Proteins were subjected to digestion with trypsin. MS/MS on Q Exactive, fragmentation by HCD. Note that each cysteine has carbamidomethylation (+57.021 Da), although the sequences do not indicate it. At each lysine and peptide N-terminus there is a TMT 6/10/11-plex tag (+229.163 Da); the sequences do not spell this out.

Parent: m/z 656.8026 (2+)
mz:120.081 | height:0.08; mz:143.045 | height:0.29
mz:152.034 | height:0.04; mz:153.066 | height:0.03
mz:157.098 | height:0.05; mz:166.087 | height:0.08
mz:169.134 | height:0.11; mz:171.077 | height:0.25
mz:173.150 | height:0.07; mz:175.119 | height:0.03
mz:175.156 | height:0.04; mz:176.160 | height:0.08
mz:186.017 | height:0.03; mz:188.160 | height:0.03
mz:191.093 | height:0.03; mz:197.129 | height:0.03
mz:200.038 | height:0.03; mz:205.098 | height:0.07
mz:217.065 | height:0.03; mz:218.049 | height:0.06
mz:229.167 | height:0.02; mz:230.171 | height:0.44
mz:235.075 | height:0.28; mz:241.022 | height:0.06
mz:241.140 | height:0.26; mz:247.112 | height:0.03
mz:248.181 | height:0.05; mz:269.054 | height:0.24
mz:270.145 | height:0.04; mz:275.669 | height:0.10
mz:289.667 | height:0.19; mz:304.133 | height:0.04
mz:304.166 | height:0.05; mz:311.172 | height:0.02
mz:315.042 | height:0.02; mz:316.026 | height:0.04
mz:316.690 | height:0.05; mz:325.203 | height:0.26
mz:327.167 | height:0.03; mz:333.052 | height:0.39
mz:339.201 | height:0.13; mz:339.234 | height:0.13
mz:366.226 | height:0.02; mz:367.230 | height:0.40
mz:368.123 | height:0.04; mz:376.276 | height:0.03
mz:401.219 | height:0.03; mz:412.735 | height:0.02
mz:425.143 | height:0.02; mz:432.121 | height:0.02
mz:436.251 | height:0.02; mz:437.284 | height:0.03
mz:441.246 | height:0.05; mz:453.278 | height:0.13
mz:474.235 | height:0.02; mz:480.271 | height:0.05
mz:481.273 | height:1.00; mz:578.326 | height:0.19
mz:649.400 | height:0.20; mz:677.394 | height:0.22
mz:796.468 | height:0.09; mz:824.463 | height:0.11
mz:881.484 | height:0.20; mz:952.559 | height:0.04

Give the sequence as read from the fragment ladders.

The precursor at m/z 656.8026 with charge 2+ has a neutral mass of 1311.591 Da.

The y ladder begins at 19.018 (water plus a proton) and is read from the C-terminus:
y1 186.017: +166.999 = S(+79.97)
y2 333.052: +147.035 = M(+15.99)
y3 432.121: +99.069 = V
From the last y ion to the intact peptide (MH+): 880.48 = a gap of unknown composition

The b series is read from the N-terminus and starts from a proton (1.007):
b1 367.230: +366.223 = H with the terminal +229.16
b2 481.273: +114.043 = N
b3 578.326: +97.053 = P
b4 677.394: +99.068 = V
b5 824.463: +147.069 = F
b6 881.484: +57.021 = G
Last b ion to MH+ minus water: 413.10 = a gap of unknown composition

The matched sequence, HNPVFGVM(ox)S(ph), has a theoretical mass of 1311.589 Da.

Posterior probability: 0.99
Peak labels:
immonium F	120.081
internal GV	157.098
internal PV-CO	169.134
y1	186.017
internal PV	197.129
internal FG	205.098
cleaved tag	230.171
y2-H3PO4	235.075
internal VM(ox)	247.112
y2-CH4SO	269.054
internal GVM(ox)	304.133
internal VFG	304.166
internal NPV	311.172
y2-H2O	315.042
y2	333.052
b4^2	339.201
a1	339.234
b1	367.230
y3-CH4SO	368.123
internal PVFG	401.219
b5^2	412.735
y4-CH4SO	425.143
y3	432.121
b6^2	441.246
a2	453.278
b2	481.273
b3	578.326
a4	649.400
b4	677.394
a5	796.468
b5	824.463
b6	881.484